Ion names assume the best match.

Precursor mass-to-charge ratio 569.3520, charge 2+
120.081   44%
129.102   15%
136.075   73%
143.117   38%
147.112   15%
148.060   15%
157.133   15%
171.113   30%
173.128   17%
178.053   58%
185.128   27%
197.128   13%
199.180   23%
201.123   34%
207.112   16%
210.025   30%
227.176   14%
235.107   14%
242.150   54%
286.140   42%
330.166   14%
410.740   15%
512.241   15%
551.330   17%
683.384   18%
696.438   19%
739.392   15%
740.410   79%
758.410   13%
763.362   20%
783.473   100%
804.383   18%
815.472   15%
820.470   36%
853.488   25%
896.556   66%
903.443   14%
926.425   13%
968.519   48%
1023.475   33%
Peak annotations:
y6	696.438
y7	783.473
y8	896.556
b3	242.150
int. TVE	330.166
Candidates:
1) AGIISTVEVLK(+8) - 60%

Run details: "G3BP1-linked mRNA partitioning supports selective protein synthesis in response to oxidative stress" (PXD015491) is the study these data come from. Species sampled: Homo sapiens. Sample conditions: strain: PC-3; material: cells; extract: streptavidin pull-down of APEX-biotinylated proteins; silac mix: light empty-vector APEX control and heavy APEX-G3BP1. Digest: trypsin. Data were collected with HCD fragmentation on Orbitrap Fusion Lumos.